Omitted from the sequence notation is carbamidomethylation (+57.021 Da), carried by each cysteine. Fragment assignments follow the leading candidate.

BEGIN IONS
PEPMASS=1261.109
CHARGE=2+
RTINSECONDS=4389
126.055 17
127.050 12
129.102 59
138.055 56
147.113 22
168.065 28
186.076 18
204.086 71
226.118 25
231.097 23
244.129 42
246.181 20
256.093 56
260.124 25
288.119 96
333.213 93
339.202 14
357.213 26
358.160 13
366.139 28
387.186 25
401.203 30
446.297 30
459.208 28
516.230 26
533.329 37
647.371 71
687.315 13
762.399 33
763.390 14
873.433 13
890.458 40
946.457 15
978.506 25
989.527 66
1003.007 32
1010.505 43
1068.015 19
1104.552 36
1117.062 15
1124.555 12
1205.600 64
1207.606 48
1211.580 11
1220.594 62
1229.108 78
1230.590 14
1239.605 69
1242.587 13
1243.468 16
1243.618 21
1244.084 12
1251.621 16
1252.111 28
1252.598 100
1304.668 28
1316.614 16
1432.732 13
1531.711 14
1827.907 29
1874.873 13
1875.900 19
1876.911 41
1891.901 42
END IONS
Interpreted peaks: y1 +K = 147.113 | y2 +V = 246.181 | y3 +S = 333.213 | y4 +I = 446.297 | y5 +S = 533.329 | y6 +N = 647.371 | y7 +D = 762.399 | y8 +Q = 890.458 | y9 +V = 989.527 | y10 +D = 1104.552 | y11 +T = 1205.600 | y12 +V = 1304.668 | y13 +Q = 1432.732 | y17 = 1891.901 | y17^2 = 946.457 | y18^2 +K = 1010.505 | y19^2 +D = 1068.015 | y20^2 +I = 1124.555 | b3 +[Carbamyl]-TEI = 387.186 | b11 = 1316.614 | y1-18 = 129.102 | y8-17 = 873.433 | y17-64 = 1827.907 | y18-64^2 = 978.506 | b2-18 = 256.093 | p-64^2 = 1229.108 | p-18^2 = 1252.111 | p-17^2 = 1252.598 | int DK = 244.129 | int IDK = 357.213 | int EID = 358.160 | int PSQM[Oxidation]QV = 687.315
ID: [Carbamyl]-TEIDKPSQM[Oxidation]QVTDVQDNSISVK [80%] or other [20%]

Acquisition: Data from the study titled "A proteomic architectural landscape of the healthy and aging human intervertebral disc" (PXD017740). The sample was prepared from Homo sapiens. Spatial proteomics of human lumbar intervertebral discs from a young and an aged cadaver, sampling 11 locations (outer and inner annulus fibrosus, nucleus pulposus and transition zone) across three disc levels to build a reference proteome and describe age-related changes. Recorded for this sample: material: intervertebral disc; extract: 4M guanidine hydrochloride extract, tryptic peptides; fraction: high pH reversed-phase fraction 2. The digest was prepared with trypsin. The spectra come from Orbitrap Fusion Lumos, and fragmentation was by HCD.